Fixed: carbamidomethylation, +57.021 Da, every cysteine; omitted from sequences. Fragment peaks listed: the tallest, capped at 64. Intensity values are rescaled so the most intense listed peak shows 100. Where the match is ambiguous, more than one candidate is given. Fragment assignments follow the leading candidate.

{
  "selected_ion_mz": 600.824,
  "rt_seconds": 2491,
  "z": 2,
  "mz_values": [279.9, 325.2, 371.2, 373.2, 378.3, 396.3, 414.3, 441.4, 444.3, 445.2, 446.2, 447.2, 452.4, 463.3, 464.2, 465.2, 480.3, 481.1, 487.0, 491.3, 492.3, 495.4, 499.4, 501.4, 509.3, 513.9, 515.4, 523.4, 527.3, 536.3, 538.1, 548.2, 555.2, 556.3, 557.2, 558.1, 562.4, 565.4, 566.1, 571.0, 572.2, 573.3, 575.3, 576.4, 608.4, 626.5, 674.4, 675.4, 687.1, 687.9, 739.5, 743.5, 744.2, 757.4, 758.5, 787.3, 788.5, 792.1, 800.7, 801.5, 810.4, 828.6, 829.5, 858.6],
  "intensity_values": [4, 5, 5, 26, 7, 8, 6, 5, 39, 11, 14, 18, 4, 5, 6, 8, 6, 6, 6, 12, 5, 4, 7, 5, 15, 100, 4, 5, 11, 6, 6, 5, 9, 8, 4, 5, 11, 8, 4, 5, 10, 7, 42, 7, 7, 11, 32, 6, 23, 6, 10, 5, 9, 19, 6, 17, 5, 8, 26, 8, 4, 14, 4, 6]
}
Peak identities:
513.9  y10++
575.3  y5
444.3  y4
674.4  y6
373.2  y3
757.4  b8
787.3  y7
509.3  b6-H2O
828.6  b9
527.3  b6
445.2  y4 iso1
626.5  b7
739.5  b8-H2O
396.3  b5-H2O
499.4  a6
576.4  y5 iso1
608.4  b7-H2O
758.5  b8 iso1
414.3  b5
675.4  y6 iso1
788.5  y7 iso1
325.2  b4-H2O
829.5  b9 iso1
810.4  b9-H2O
Best candidate: SSPAALVMAPTR
P(correct): 99%
Mods: none | Molecular formula: C51H89N15O16S | Calculated mass: 1199.6332 Da | Intensity explained: 57% | Cleavages seen: 6 of 11 | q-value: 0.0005 | Organism: Trypanosoma cruzi

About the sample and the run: The sample derives from Trypanosoma cruzi Dm28c. Sample details: strain: Dm28c; genotype: wild type. For digestion, trypsin was used. The mass spectrometer used for acquisition was LTQ Orbitrap XL ETD. Low-resolution MS/MS; allow 0.5 m/z on fragment masses.